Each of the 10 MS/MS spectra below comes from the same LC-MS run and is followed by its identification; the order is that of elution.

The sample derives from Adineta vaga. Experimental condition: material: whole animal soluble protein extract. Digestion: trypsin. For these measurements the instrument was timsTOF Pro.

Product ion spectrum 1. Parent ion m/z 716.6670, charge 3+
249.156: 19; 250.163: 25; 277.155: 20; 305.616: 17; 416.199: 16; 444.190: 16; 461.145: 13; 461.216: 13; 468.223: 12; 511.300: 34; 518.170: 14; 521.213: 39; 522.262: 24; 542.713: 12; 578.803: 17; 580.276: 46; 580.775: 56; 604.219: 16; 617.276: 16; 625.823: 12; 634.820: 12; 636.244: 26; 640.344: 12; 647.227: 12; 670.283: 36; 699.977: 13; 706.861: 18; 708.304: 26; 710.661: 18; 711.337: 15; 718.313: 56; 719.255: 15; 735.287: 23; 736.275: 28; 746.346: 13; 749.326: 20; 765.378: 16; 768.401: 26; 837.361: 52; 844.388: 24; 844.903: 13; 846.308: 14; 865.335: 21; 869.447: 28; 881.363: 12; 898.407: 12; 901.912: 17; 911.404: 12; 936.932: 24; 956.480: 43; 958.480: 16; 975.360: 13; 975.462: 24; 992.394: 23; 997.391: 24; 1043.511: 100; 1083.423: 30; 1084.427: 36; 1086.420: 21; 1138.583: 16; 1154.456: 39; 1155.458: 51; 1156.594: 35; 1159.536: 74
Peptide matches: {"QFANC[+57.0215]DQQLSSTQEHINK": "confident"}
Calculated mass: 2146.9702 Da
Order taken from the database: Q1-F2, A3-N4, C5-D6, H15-K18
What each peak is: 444.190 = b4-NH3, 461.145 = int. ANC[+57.0215]D, 461.216 = b4, 511.300 = y4, 518.170 = int. NC[+57.0215]DQ, 522.262 = y9++, 578.803 = y10++, 604.219 = b5-NH3, 640.344 = y5, 706.861 = y12++, 710.661 = parent-H2O+++, 719.255 = b6-NH3, 736.275 = b6, 768.401 = y6, 844.388 = y14++, 869.447 = y7, 936.932 = y16++, 956.480 = y8, 975.360 = b8-NH3, 992.394 = b8, 1043.511 = y9, 1138.583 = y10-H2O, 1156.594 = y10
Probably co-isolated: YIASC[+57.0215]SIDGEC[+57.0215]R (2+), giving 277.155 = b2, 521.213 = y4, 636.244 = y5, 749.326 = y6, 1083.423 = y9, 1154.456 = y10

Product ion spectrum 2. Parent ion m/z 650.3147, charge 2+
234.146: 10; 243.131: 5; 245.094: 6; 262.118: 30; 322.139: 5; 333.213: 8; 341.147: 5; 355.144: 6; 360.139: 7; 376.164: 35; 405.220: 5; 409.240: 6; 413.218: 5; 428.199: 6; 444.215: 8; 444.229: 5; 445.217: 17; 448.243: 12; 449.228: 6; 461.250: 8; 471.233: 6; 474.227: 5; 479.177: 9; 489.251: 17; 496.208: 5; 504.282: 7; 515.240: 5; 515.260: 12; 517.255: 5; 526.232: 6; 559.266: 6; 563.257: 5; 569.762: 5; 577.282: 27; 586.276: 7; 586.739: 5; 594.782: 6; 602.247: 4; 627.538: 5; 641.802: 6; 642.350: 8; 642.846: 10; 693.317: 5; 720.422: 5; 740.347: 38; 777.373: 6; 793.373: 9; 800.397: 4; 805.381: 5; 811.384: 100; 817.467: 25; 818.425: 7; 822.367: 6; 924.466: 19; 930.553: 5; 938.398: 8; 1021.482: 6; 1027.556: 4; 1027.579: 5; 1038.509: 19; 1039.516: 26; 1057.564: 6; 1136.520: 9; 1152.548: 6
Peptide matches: {"FNNIAYEDVSK": "confident"}
Calculated mass: 1298.6143 Da
Order taken from the database: S10-K11
What each peak is: 234.146 = y2, 245.094 = b2-NH3, 262.118 = b2, 333.213 = y3, 376.164 = b3, 413.218 = int. NNIA, 448.243 = y4, 461.250 = a4, 471.233 = b4-H2O, 479.177 = int. AYED, 489.251 = b4, 559.266 = y5-H2O, 577.282 = y5, 641.802 = parent-NH3++, 740.347 = y6, 793.373 = y7-H2O, 811.384 = y7, 924.466 = y8, 1021.482 = y9-NH3, 1038.509 = y9, 1152.548 = y10

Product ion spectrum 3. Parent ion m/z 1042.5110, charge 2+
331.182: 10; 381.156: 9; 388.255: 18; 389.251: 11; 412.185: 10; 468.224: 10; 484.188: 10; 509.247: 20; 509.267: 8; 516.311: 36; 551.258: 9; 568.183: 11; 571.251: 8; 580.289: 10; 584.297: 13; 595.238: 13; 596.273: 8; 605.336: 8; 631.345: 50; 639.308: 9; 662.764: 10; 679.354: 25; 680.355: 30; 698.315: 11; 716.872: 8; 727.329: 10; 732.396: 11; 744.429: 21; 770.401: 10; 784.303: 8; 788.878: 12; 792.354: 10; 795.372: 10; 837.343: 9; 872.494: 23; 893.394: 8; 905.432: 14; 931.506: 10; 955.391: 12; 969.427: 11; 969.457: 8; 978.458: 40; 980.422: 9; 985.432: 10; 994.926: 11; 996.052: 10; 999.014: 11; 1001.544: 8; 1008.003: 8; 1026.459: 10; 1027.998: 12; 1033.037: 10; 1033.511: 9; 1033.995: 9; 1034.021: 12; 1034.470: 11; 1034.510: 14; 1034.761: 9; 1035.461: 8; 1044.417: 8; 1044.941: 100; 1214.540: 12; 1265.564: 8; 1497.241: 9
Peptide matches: {"KHQDAVSEMGEQIDQLQK": "confident"}
Calculated mass: 2083.0004 Da
Order taken from the database: H2-D4, S7-M9
What each peak is: 381.156 = int. HQD, 388.255 = y3, 509.247 = b4, 516.311 = y4, 580.289 = b5, 631.345 = y5, 679.354 = b6, 727.329 = b13++, 744.429 = y6, 872.494 = y7, 905.432 = b16++, 969.457 = b17++, 978.458 = y17++, 1001.544 = y8, 1026.459 = b9, 1033.511 = parent-H2O++, 1033.995 = parent-NH3++, 1034.021 = parent-H2O++ iso1

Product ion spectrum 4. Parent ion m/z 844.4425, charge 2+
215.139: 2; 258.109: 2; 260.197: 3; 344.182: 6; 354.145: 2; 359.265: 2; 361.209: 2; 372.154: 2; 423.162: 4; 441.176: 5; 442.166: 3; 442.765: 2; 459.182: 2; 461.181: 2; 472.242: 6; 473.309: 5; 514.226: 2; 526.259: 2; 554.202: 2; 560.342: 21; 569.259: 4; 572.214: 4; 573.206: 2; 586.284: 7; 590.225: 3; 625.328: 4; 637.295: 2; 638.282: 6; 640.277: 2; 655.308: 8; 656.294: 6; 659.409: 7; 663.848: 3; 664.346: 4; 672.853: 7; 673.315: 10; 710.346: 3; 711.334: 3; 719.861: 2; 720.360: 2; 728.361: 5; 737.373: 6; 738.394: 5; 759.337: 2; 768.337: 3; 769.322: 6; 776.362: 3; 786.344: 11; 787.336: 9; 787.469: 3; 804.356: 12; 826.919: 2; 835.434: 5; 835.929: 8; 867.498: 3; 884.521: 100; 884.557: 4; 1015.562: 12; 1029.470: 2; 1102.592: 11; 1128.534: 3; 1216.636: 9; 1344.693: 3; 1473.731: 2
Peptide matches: {"TLEQNSMPQVSNVLK": "confident"}
Calculated mass: 1686.8611 Da
Order taken from the database: T1-L2, L14-K15
What each peak is: 215.139 = b2, 258.109 = int. EQ, 260.197 = y2, 344.182 = b3, 359.265 = y3, 372.154 = int. EQN, 442.765 = y8++, 459.182 = int. EQNS, 461.181 = int. QNSM, 472.242 = b4, 473.309 = y4, 526.259 = int. PQVSN, 560.342 = y5, 569.259 = b5-NH3, 586.284 = b5, 625.328 = int. PQVSNV, 655.308 = b6-H2O, 656.294 = b6-NH3, 659.409 = y6, 663.848 = y12-H2O++, 664.346 = y12-H2O++ iso1, 672.853 = y12++, 673.315 = b6, 728.361 = y13-H2O++, 737.373 = y13++, 776.362 = a7, 786.344 = b7-H2O, 787.336 = b7-NH3, 787.469 = y7, 804.356 = b7, 835.434 = parent-H2O++, 835.929 = parent-NH3++, 867.498 = y8-NH3, 884.521 = y8, 1015.562 = y9, 1029.470 = b9, 1102.592 = y10, 1128.534 = b10, 1216.636 = y11, 1344.693 = y12, 1473.731 = y13

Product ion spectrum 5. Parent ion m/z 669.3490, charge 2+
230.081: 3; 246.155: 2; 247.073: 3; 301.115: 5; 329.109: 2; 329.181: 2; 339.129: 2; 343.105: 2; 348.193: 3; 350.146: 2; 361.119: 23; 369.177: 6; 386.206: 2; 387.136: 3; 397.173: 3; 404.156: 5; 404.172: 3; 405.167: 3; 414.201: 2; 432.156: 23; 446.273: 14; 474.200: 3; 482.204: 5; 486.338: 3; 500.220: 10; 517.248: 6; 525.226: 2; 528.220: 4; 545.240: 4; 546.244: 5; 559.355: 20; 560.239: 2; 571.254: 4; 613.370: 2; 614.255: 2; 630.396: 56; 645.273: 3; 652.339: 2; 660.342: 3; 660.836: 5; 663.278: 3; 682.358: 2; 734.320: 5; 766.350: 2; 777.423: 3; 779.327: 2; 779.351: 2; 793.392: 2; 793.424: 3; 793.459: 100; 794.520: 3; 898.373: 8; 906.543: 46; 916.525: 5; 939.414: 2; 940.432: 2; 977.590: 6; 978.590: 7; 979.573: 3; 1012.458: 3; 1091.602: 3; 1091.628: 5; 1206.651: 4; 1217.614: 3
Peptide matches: {"MDNALYAISIAR": "confident"}
Calculated mass: 1336.6809 Da
Order taken from the database: S9-I10, A11-R12
What each peak is: 246.155 = y2, 247.073 = b2, 301.115 = int. DNA, 343.105 = b3-H2O, 348.193 = int. ALY, 361.119 = b3, 414.201 = int. DNAL, 432.156 = b4, 446.273 = y4, 517.248 = a5, 545.240 = b5, 559.355 = y5, 613.370 = y6-NH3, 630.396 = y6, 660.342 = parent-H2O++, 660.836 = parent-NH3++, 793.459 = y7, 906.543 = y8, 977.590 = y9, 978.590 = y9 iso1, 1091.628 = y10, 1206.651 = y11

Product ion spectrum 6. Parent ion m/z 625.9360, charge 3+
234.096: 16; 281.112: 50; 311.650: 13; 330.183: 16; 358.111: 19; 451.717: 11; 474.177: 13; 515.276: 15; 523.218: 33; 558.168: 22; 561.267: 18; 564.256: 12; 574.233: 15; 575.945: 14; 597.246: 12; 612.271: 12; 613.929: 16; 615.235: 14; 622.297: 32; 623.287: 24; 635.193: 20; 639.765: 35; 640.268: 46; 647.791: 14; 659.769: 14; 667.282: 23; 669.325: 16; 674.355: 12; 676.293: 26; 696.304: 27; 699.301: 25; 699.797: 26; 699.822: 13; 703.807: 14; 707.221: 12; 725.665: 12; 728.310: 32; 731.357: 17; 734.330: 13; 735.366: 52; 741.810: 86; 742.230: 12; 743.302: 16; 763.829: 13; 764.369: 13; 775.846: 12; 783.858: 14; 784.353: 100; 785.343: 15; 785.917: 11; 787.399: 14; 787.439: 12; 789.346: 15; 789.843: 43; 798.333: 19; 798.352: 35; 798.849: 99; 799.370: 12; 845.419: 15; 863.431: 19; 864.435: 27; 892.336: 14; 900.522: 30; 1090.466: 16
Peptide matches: {"KEEKESDDEMGFGLFD": "fairly confident"}
Calculated mass: 1874.7880 Da
Order taken from the database: K1-K4, E5-S6, D7-E9, M10-G11, F12-G13, F15-D16
What each peak is: 281.112 = y2, 515.276 = b4, 639.765 = b11++, 640.268 = b11++ iso1, 731.357 = b6, 741.810 = b13++, 789.346 = b14-H2O++, 789.843 = b14-NH3++, 798.352 = b14++, 1090.466 = b9

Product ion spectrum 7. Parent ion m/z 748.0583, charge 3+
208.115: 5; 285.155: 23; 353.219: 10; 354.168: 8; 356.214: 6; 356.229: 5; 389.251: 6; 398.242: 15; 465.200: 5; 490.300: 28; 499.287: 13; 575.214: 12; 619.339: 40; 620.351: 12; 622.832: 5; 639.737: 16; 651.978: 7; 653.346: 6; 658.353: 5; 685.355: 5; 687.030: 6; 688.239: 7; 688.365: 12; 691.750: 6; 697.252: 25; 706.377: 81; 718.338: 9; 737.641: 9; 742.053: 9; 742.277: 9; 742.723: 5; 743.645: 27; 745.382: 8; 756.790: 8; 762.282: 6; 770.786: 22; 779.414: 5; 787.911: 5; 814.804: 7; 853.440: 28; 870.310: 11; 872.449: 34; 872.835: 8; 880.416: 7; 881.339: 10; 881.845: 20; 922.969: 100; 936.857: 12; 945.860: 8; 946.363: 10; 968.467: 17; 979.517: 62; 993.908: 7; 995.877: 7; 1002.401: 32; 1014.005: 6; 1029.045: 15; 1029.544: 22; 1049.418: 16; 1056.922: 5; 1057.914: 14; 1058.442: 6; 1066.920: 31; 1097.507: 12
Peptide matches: {"ANVITGELEELRTALEQAER": "fairly confident"}
Calculated mass: 2241.1601 Da
Order taken from the database: A1-N2, G6-E7, L8-E9, E10-A14, L15-R20
What each peak is: 285.155 = b3, 398.242 = b4, 499.287 = b5, 653.346 = y17+++, 658.353 = y11++, 685.355 = b7, 742.053 = parent-H2O+++, 745.382 = y6, 779.414 = y13++, 872.449 = y15++, 922.969 = y16++, 979.517 = y17++, 1029.045 = y18++, 1029.544 = y18++ iso1

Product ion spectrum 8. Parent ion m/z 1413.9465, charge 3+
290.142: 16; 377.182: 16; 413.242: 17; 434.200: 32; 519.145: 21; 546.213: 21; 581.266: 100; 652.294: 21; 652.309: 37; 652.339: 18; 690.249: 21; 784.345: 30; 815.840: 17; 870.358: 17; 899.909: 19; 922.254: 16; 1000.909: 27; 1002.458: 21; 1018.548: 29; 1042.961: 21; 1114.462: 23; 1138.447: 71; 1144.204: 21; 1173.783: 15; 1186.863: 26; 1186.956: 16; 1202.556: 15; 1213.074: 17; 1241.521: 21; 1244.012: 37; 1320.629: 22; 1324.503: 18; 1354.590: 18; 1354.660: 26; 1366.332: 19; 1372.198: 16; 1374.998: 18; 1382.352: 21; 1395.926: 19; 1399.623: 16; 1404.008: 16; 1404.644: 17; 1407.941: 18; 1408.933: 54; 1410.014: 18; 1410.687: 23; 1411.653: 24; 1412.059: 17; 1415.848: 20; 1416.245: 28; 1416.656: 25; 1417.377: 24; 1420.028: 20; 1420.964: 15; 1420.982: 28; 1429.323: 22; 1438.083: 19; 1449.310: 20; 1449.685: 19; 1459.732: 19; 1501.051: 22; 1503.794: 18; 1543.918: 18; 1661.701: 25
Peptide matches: {"EGVMEFLLVNHPLDC[+57.0215]PIC[+57.0215]DQGGEC[+57.0215]DLQDQSMAFGSDR": "fairly confident"}
Calculated mass: 4238.8112 Da
Order taken from the database: E1-E5, F6-V9, N10-I17, C18-D19, Q20-G21, G22-D25, Q27-M31, D36-R37
What each peak is: 290.142 = y2, 377.182 = y3, 434.200 = y4, 546.213 = b5, 581.266 = y5, 652.309 = y6, 1000.909 = y18++, 1018.548 = b9, 1138.447 = y20++, 1213.074 = b21++, 1241.521 = y11, 1354.590 = y12, 1407.941 = parent-H2O+++

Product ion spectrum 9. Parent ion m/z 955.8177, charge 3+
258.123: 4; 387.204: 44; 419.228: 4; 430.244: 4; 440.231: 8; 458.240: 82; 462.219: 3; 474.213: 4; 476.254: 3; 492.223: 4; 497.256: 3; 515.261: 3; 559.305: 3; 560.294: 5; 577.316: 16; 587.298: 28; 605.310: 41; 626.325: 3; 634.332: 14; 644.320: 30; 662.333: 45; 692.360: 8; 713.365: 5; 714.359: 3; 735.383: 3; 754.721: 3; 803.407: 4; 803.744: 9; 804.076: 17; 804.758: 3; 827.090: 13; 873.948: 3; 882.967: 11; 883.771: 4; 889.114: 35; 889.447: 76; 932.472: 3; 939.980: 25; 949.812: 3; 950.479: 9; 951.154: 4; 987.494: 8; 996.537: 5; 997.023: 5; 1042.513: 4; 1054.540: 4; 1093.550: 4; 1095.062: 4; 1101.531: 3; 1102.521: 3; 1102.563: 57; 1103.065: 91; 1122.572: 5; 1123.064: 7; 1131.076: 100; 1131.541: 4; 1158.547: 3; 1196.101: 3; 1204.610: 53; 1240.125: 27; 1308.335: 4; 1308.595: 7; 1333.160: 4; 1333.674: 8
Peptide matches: {"SIWAFGPDINGPNILLDDTLSHEVNK": "confident"}
Calculated mass: 2864.4345 Da
Order taken from the database: S1-I2, P7-D8, P12-I14, L15-D17, D18-L20, H22-K26
What each peak is: 258.123 = int. WA, 387.204 = b3, 430.244 = a4, 440.231 = b4-H2O, 458.240 = b4, 577.316 = a5, 587.298 = b5-H2O, 605.310 = b5, 626.325 = y5, 634.332 = a6, 644.320 = b6-H2O, 662.333 = b6, 692.360 = y12++, 713.365 = y6, 827.090 = y23+++, 873.948 = y16-H2O++, 882.967 = y16++, 889.114 = y24+++, 889.447 = y24+++ iso1, 939.980 = y17++, 949.812 = parent-H2O+++, 987.494 = b9, 996.537 = y18++, 1042.513 = y9, 1093.550 = y20-H2O++, 1101.531 = b10, 1102.563 = y20++, 1103.065 = y20++ iso1, 1122.572 = y21-NH3++, 1123.064 = y21-NH3++ iso1, 1131.076 = y21++, 1158.547 = b11, 1196.101 = y22-NH3++, 1204.610 = y22++, 1240.125 = y23++, 1333.160 = y24++

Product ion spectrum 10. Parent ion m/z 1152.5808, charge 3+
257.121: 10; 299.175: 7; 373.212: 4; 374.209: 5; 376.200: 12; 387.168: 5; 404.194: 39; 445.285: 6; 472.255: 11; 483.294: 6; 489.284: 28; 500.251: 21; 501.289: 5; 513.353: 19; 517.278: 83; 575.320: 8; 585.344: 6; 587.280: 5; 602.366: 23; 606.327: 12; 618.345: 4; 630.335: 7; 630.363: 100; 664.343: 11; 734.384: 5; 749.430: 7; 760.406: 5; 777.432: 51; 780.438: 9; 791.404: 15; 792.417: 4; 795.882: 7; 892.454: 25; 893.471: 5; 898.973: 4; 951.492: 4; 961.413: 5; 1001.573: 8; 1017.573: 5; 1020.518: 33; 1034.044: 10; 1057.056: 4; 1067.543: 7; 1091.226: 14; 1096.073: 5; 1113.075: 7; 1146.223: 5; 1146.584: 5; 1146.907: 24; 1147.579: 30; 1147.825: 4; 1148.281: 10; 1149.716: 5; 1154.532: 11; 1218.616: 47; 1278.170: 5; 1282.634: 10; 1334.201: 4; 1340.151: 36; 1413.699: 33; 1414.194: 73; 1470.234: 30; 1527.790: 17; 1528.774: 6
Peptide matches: {"GQAFIIFDQPDSAAQALTSMQSFPLYDKPLR": "fairly confident"}
Calculated mass: 3454.7231 Da
Order taken from the database: G1-A3, P10-T18, S19-Q21, S22-F23, P24-D27, K28-R31
What each peak is: 257.121 = b3, 374.209 = int. PLY, 376.200 = a4, 387.168 = b4-NH3, 404.194 = b4, 489.284 = a5, 500.251 = b5-NH3, 501.289 = y8++, 513.353 = y4, 517.278 = b5, 602.366 = a6, 618.345 = y10++, 630.363 = b6, 749.430 = a7, 760.406 = b7-NH3, 777.432 = b7, 791.404 = y13++, 892.454 = b8, 1001.573 = y8, 1020.518 = b9, 1146.584 = parent-H2O+++, 1146.907 = parent-NH3+++, 1218.616 = y22++, 1282.634 = y23++, 1340.151 = y24++, 1413.699 = y25++, 1414.194 = y25++ iso1, 1470.234 = y26++